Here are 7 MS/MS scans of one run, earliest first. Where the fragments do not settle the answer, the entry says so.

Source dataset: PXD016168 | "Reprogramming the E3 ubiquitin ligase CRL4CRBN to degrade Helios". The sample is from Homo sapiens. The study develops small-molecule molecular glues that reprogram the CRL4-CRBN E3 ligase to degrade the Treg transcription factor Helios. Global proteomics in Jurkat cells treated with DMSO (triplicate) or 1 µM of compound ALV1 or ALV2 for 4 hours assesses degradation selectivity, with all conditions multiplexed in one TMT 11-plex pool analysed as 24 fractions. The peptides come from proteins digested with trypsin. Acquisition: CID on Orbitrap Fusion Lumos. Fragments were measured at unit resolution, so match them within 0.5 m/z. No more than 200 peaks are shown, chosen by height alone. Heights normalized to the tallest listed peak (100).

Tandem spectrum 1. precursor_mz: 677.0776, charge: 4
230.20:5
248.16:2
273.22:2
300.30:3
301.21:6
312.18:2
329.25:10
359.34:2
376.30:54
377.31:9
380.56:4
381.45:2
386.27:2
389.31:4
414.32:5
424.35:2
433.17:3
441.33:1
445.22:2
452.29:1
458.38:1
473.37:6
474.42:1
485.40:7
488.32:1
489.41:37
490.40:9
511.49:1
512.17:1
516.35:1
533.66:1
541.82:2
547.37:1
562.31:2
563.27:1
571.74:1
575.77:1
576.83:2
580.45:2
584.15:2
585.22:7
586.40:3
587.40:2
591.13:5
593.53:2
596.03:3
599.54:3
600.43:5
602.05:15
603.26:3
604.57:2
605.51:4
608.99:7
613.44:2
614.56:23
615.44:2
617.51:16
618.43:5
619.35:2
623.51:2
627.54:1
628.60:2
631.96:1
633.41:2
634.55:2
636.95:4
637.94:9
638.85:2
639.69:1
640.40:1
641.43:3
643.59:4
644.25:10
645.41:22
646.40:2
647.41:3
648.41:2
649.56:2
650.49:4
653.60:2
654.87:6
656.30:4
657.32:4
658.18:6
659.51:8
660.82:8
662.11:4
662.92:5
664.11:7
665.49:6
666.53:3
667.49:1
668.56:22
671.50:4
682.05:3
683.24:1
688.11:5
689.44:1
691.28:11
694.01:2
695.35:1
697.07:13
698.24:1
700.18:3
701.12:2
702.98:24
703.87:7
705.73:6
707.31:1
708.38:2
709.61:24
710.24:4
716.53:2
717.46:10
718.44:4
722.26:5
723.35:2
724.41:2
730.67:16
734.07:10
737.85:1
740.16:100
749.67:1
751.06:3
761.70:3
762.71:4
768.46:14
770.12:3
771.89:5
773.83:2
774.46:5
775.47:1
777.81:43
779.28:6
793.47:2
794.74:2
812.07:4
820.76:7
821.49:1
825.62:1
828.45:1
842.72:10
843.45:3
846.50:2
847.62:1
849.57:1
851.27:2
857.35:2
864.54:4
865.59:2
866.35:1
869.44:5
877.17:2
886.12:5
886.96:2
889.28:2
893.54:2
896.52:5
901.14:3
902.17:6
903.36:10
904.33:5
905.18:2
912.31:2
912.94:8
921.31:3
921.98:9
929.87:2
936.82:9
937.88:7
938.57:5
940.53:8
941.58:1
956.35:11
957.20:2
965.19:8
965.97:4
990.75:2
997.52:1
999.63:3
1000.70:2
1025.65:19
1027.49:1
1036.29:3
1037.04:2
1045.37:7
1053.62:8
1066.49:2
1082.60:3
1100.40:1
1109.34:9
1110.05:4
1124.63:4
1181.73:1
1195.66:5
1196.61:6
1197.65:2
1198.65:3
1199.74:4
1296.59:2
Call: (+229.16)-ENEN(+0.98)GEYTEHLHSASC(+57.02)QIK(+229.16)
P(correct): 0.85
Close rivals: (+229.16)-EN(+0.98)ENGEYTEHLHSASC(+57.02)QIK(+229.16) (prob. 0.05)
Positional isomers that this scan does not fully resolve.
Mods: a TMT 6/10/11-plex tag on the N-terminus, deamidation on N4, carbamidomethylation on C16 and a TMT 6/10/11-plex tag on K19 | Elemental formula: C108[13C]8H179N29[15N]2O41S | Calculated monoisotopic mass: 2704.2805 Da | Intensity explained: 24% | Protein match: Alpha-globin transcription factor CP2 (TFCP2, Q12800) | Species: Homo sapiens
What each peak is under the best match: 376.30 y1 | 377.31 y1 13C | 473.37 b2 | 474.42 b2 13C | 489.41 y2 | 490.40 y2 13C | 602.05 y13+++ or b3 | 617.51 y3 | 618.43 y3 13C | 717.46 b4 or b10++ | 774.46 b5 | 775.47 b5 13C | 777.81 b18+++ or y4 | 842.72 b12++ | 864.54 y5 | 865.59 y5 13C | 903.36 b6 | 904.33 b6 13C | 965.19 b15++ | 1109.34 b17++

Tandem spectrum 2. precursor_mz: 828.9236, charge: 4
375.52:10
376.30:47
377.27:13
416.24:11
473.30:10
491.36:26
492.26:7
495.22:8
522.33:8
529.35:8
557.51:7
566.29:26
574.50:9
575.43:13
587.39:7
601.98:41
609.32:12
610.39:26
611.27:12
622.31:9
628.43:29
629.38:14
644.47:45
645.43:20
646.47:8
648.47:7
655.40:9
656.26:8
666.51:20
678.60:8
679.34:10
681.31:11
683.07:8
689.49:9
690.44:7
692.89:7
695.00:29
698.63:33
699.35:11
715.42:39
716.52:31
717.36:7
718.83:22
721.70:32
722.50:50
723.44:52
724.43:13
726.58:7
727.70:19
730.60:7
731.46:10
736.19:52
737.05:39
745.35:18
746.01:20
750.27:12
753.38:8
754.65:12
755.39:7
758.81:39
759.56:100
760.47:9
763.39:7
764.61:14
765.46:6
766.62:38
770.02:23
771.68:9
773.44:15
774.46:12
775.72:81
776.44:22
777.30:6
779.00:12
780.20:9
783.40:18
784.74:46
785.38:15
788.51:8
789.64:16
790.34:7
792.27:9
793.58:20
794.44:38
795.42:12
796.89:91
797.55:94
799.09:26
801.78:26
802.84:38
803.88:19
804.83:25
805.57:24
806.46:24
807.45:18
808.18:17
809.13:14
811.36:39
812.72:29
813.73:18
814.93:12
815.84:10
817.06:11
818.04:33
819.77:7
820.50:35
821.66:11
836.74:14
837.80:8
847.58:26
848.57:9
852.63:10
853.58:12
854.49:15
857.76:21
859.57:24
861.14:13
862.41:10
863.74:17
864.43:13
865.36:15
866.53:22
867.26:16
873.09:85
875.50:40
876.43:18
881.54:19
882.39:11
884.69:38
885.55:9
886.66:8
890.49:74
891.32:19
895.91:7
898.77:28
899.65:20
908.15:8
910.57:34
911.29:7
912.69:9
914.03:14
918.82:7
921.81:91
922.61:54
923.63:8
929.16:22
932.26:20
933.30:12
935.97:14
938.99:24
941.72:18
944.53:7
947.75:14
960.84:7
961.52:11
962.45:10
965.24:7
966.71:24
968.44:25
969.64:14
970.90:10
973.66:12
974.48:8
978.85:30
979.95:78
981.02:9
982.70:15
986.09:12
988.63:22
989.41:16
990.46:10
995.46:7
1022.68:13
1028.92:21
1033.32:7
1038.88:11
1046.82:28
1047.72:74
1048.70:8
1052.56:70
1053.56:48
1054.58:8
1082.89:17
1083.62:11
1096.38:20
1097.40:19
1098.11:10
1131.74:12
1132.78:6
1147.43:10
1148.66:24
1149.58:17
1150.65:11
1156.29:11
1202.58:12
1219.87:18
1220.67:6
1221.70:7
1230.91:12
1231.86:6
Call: (+229.16)-WLDESTPTK(+229.16)PIDNHAC(+57.02)LC(+57.02)SHDK(+229.16) isolated at M+1
P(correct): 0.50
Close rivals: (+229.16)-WLDESTPTK(+229.16)PIDN(+0.98)HAC(+57.02)LC(+57.02)SHDK(+229.16) (prob. 0.40)
The extra dalton could be deamidation or an isotope peak.
Protein match: Ubiquitin carboxyl-terminal hydrolase 48 (USP48, Q86UV5) | Species: Homo sapiens
What each peak is under the best match: 376.30 y1 | 377.27 y1 13C | 416.24 b1 | 491.36 y2 | 492.26 y2 13C | 529.35 b2 | 628.43 y3 | 629.38 y3 13C | 644.47 b3 | 645.43 b3 13C | 698.63 b14+++ | 715.42 y4 | 755.39 b4-H2O | 773.44 b4 | 775.72 b16+++ | 793.58 y11++ | 875.50 y5 | 876.43 y5 13C | 890.49 y19+++ | 921.81 b12++ | 961.52 b6 | 978.85 b13++ | 988.63 y6 | 1148.66 y7 | 1149.58 y7 13C

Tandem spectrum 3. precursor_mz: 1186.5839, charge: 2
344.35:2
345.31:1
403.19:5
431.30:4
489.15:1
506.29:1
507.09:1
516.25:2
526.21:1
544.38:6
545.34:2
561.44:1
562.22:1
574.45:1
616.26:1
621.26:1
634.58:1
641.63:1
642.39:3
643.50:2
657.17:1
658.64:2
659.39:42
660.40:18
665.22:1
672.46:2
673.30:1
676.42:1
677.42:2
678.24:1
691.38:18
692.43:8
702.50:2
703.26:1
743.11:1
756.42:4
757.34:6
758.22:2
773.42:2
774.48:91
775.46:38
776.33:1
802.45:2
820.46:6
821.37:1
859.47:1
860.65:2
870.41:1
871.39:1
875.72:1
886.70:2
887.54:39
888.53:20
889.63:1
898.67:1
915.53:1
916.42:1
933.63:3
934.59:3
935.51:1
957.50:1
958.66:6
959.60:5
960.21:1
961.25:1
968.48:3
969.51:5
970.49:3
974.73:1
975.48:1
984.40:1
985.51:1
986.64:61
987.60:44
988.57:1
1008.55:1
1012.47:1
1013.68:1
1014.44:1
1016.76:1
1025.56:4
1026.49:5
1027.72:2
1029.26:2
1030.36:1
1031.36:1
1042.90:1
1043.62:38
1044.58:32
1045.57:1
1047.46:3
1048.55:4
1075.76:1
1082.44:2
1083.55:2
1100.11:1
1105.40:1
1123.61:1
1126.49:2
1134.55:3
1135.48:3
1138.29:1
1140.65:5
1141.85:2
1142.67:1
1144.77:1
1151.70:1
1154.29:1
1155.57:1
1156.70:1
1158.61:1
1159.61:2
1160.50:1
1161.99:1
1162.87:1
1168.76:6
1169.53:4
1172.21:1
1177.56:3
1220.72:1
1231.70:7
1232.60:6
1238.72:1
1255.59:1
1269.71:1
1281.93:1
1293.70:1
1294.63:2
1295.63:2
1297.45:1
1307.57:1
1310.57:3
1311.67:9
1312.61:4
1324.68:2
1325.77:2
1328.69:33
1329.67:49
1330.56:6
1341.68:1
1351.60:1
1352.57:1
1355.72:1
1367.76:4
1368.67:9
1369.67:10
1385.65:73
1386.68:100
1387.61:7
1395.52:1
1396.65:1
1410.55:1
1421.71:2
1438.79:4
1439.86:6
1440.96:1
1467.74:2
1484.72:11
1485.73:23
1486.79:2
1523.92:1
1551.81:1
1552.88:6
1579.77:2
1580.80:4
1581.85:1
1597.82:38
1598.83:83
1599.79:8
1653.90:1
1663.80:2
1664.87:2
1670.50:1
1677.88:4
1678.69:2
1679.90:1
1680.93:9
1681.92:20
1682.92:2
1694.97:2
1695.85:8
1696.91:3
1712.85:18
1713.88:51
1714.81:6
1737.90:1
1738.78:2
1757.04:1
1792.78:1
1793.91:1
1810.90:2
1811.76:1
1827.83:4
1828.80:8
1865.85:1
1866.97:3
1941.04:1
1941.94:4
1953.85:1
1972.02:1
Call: (+229.16)-NSLDDLVGPPSN(+0.98)LEGQSDER
P(correct): 0.55
Close rivals: (+229.16)-NSLDDLVGPPSNLEGQSDER isolated at M+1 (prob. 0.35)
The extra dalton could be deamidation or an isotope peak.
Protein match: Nuclear receptor coactivator 3 (NCOA3, Q9Y6Q9) | Species: Homo sapiens
What each peak is under the best match: 344.35 b1 | 431.30 b2 | 544.38 b3 | 545.34 b3 13C | 642.39 b4-NH3 | 659.39 b4 | 660.40 b4 13C | 691.38 y6 | 692.43 y6 13C | 756.42 b5-H2O | 757.34 b5-NH3 | 758.22 b5-NH3 13C | 774.48 b5 | 775.46 b5 13C | 802.45 y7-H2O | 820.46 y7 | 821.37 y7 13C | 887.54 b6 | 888.53 b6 13C | 933.63 y8 | 958.66 a7 | 969.51 b7-NH3 | 970.49 b7-NH3 13C | 986.64 b7 | 987.60 b7 13C | 1025.56 b8-H2O | 1043.62 b8 | 1044.58 b8 13C | 1048.55 y9 | 1140.65 b9 | 1311.67 y12-H2O | 1329.67 y12 | 1330.56 y12 13C | 1368.67 y13-H2O | 1369.67 y13-NH3 | 1386.68 y13 | 1387.61 y13 13C | 1421.71 b12-H2O | 1439.86 b12 | 1440.96 b12 13C | 1467.74 y14-H2O | 1485.73 y14 | 1486.79 y14 13C | 1552.88 b13 | 1580.80 y15-H2O | 1598.83 y15 | 1599.79 y15 13C | 1681.92 b14 | 1682.92 b14 13C | 1695.85 y16-H2O | 1713.88 y16 | 1714.81 y16 13C | 1828.80 y17 | 1866.97 b16 | 1941.94 y18

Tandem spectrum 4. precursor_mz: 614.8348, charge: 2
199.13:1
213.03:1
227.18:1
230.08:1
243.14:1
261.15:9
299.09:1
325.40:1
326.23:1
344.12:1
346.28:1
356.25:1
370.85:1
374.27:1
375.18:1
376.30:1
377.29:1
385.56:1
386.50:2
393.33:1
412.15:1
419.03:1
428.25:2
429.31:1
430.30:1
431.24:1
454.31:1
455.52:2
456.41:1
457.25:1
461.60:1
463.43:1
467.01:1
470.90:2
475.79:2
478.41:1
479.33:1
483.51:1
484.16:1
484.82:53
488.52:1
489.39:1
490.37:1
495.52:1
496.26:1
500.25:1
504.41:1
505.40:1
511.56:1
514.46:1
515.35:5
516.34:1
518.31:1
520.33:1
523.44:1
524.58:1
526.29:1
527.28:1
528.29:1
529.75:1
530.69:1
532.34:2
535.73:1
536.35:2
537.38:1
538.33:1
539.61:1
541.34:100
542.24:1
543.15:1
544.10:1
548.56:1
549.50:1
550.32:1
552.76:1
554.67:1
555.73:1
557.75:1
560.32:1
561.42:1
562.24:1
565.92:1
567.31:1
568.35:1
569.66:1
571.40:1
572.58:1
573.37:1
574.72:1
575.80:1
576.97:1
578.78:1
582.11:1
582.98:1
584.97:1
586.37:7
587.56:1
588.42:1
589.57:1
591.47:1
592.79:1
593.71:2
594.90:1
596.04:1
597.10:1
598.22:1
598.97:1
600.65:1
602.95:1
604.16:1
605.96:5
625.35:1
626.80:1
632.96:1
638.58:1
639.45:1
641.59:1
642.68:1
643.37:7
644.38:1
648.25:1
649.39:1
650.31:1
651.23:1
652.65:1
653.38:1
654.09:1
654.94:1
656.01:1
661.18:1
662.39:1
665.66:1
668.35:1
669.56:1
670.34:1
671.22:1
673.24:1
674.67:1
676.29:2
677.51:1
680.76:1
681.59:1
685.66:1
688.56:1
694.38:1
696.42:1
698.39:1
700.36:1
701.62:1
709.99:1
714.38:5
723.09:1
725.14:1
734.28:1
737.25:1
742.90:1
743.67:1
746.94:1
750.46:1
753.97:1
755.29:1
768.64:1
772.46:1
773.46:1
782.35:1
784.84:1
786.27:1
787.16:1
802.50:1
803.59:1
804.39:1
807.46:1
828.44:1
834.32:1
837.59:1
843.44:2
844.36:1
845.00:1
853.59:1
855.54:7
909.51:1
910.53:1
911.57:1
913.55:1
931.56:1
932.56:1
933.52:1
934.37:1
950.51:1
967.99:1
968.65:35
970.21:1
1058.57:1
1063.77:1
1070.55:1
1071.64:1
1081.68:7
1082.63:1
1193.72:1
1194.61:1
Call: (+229.16)-GVEAGPDLLQ(+0.98)
P(correct): 0.99
Mods: a TMT 6/10/11-plex tag on the N-terminus and deamidation on Q10 | Elemental formula: C51[13C]4H90N11[15N]O19 | Calculated monoisotopic mass: 1227.6550 Da | Intensity explained: 24%
What each peak is: 261.15 y2 | 386.50 b2 | 515.35 b3 | 516.34 b3 13C | 605.96 precursor-H2O++ | 714.38 y7 | 843.44 y8 | 844.36 y8 13C | 855.54 b7 | 968.65 b8 | 1081.68 b9 | 1082.63 b9 13C

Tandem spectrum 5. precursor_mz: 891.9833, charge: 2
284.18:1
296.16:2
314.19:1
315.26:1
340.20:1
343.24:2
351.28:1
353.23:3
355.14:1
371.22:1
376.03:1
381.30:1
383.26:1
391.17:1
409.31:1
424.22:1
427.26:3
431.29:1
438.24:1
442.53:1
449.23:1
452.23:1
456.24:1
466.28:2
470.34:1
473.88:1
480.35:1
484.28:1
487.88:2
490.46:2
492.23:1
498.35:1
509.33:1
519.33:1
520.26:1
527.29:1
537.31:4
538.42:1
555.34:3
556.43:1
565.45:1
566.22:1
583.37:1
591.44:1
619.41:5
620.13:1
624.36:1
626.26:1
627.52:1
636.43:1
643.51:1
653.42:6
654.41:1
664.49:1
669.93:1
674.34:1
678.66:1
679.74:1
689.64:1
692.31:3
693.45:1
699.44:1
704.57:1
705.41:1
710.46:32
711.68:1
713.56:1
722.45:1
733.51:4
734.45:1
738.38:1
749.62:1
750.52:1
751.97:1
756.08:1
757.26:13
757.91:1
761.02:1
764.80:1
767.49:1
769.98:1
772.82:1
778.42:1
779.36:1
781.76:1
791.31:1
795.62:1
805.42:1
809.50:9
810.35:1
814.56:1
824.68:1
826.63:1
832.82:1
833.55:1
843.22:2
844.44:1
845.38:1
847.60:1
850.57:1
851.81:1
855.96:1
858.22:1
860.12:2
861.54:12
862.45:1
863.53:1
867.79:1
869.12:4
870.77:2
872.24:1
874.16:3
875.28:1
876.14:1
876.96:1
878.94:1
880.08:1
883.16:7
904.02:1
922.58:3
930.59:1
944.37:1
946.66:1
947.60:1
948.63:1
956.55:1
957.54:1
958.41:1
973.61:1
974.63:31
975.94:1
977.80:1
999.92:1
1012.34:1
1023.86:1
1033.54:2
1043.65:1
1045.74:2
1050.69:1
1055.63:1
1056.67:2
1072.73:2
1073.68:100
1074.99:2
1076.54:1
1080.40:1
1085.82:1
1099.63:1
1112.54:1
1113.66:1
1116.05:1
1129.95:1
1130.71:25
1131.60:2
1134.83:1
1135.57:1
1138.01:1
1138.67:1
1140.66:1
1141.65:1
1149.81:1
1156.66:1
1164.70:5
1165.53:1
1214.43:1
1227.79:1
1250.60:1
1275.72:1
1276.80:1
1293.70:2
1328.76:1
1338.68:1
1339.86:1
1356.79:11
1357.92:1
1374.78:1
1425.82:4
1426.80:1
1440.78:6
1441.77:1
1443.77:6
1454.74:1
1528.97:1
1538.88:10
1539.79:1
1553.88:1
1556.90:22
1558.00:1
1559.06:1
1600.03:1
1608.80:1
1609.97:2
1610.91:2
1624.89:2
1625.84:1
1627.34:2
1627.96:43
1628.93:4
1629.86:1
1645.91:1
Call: (+229.16)-LFENQLVGPESIAH
P(correct): 0.99
Mods: a TMT 6/10/11-plex tag on the N-terminus | Elemental formula: C78[13C]4H128N19[15N]O24 | Calculated monoisotopic mass: 1781.9515 Da | Intensity explained: 72% | Protein match: Adipocyte plasma membrane-associated protein (APMAP, Q9HDC9) | Species: Homo sapiens
What each peak is: 343.24 b1 | 427.26 y4 | 490.46 b2 | 619.41 b3 | 653.42 y6 | 654.41 y6 13C | 692.31 y7-H2O | 693.45 y7-H2O 13C | 710.46 y7 | 733.51 b4 | 734.45 b4 13C | 809.50 y8 | 810.35 y8 13C | 861.54 b5 | 862.45 b5 13C | 883.16 precursor-H2O++ | 922.58 y9 | 974.63 b6 | 1056.67 b7-NH3 | 1073.68 b7 | 1130.71 b8 | 1131.60 b8 13C | 1164.70 y11 | 1165.53 y11 13C | 1356.79 b10 | 1357.92 b10 13C | 1425.82 b11-H2O | 1440.78 y13 | 1441.77 y13 13C | 1443.77 b11 | 1538.88 b12-H2O | 1539.79 b12-H2O 13C | 1556.90 b12 | 1558.00 b12 13C | 1627.96 b13 | 1628.93 b13 13C

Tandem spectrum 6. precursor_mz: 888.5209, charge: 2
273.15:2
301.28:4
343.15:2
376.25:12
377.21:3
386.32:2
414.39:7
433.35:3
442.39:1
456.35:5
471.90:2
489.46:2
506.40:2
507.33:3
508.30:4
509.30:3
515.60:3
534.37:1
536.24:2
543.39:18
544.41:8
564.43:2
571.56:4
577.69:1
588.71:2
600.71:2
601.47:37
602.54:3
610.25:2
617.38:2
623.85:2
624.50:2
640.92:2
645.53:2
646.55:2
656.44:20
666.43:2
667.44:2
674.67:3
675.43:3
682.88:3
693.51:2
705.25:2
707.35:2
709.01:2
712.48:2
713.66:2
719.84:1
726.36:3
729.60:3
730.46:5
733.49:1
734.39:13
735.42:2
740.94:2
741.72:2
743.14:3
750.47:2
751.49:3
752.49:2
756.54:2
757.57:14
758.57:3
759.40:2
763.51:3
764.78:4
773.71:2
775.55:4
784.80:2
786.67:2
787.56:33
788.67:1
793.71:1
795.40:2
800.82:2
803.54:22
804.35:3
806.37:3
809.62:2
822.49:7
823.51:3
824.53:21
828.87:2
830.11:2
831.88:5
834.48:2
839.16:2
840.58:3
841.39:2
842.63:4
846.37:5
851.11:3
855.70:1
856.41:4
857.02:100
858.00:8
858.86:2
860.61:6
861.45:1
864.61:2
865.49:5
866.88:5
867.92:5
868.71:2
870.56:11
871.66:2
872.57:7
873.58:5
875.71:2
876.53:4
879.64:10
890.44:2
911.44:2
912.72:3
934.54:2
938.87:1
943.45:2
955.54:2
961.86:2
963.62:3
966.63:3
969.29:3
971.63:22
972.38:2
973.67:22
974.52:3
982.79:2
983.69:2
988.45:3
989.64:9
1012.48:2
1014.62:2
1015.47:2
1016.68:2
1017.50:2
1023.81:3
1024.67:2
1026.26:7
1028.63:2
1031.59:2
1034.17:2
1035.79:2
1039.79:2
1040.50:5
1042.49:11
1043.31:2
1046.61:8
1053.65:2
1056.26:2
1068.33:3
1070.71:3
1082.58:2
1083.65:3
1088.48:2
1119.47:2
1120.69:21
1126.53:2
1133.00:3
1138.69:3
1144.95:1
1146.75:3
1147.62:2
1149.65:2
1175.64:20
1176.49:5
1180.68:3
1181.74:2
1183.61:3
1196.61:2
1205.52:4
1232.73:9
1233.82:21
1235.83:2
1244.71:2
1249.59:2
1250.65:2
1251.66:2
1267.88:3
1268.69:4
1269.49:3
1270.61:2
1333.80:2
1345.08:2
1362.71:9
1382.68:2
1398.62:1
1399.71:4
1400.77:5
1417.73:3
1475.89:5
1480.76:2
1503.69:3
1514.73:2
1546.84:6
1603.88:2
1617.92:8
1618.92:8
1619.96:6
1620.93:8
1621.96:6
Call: (+229.16)-AIELFSVGQ(+0.98)GPAK(+229.16)
P(correct): 0.99
Mods: a TMT 6/10/11-plex tag on the N-terminus, deamidation on Q9 and a TMT 6/10/11-plex tag on K13 | Elemental formula: C76[13C]8H136N16[15N]2O23 | Calculated monoisotopic mass: 1775.0235 Da | Intensity explained: 37% | Protein match: Glycylpeptide N-tetradecanoyltransferase 1 (NMT1, P30419) | Species: Homo sapiens
What each peak is: 301.28 b1 | 376.25 y1 | 377.21 y1 13C | 414.39 b2 | 543.39 b3 | 544.41 y3 | 601.47 y4 | 602.54 y4 13C | 656.44 b4 | 730.46 y5 | 775.55 a5 | 787.56 y6 | 788.67 y6 13C | 803.54 b5 | 804.35 b5 13C | 872.57 b6-H2O | 873.58 b6-H2O 13C | 879.64 precursor-H2O++ | 971.63 b7-H2O | 973.67 y8 | 974.52 y8 13C | 989.64 b7 | 1046.61 b8 | 1120.69 y9 | 1175.64 b9 | 1176.49 b9 13C | 1232.73 b10 | 1233.82 y10 | 1362.71 y11 | 1400.77 b12 | 1475.89 y12

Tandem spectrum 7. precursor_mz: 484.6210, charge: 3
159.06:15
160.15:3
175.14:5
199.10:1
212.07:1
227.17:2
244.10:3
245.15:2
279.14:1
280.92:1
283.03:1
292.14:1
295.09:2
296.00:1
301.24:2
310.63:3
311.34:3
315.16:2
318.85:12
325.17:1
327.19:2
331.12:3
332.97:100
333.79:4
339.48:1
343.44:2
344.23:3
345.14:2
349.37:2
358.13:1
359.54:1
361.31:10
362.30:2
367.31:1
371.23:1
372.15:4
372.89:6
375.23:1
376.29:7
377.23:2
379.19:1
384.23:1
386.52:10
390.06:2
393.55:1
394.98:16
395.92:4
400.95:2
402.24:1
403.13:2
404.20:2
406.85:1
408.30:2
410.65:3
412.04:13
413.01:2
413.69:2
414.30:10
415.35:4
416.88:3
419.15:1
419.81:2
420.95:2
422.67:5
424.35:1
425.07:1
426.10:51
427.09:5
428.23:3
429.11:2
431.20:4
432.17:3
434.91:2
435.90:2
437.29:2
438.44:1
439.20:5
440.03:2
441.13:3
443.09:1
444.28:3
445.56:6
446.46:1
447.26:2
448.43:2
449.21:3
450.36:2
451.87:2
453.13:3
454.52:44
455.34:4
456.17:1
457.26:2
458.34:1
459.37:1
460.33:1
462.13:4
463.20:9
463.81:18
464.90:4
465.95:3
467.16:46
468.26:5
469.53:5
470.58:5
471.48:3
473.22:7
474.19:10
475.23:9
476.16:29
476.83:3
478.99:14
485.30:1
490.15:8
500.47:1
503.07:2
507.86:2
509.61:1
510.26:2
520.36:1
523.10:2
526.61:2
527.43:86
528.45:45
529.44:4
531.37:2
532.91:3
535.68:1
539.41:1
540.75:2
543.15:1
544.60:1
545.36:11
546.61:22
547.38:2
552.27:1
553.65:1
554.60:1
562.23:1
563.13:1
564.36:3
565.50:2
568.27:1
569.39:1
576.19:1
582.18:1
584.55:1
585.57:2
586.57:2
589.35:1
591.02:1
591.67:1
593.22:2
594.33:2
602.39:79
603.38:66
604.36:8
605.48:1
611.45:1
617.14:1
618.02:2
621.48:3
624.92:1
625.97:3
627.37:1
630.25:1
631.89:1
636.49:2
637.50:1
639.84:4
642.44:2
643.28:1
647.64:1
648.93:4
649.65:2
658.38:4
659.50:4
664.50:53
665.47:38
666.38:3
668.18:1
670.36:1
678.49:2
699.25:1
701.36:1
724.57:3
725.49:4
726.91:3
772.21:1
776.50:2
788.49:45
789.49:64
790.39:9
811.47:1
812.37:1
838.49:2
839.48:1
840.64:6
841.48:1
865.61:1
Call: (+229.16)-ALLHWGALWR
P(correct): 0.99
Mods: a TMT 6/10/11-plex tag on the N-terminus | Elemental formula: C68[13C]4H107N18[15N]O13 | Calculated monoisotopic mass: 1450.8400 Da | Intensity explained: 44% | Protein match: Neurobeachin-like protein 2 (NBEAL2, Q6ZNJ1) | Species: Homo sapiens
What each peak is: 159.06 Imm-W | 175.14 y1 | 332.97 b4++ | 361.31 y2 | 362.30 y2 13C | 394.98 y6++ | 414.30 b2 | 415.35 b2 13C | 426.10 b5++ | 454.52 b6++ | 463.20 y7++ | 474.19 y3 | 478.99 precursor-H2O+++ | 527.43 b3 | 545.36 y4 | 546.61 b8++ | 602.39 y5 | 664.50 b4 | 788.49 y6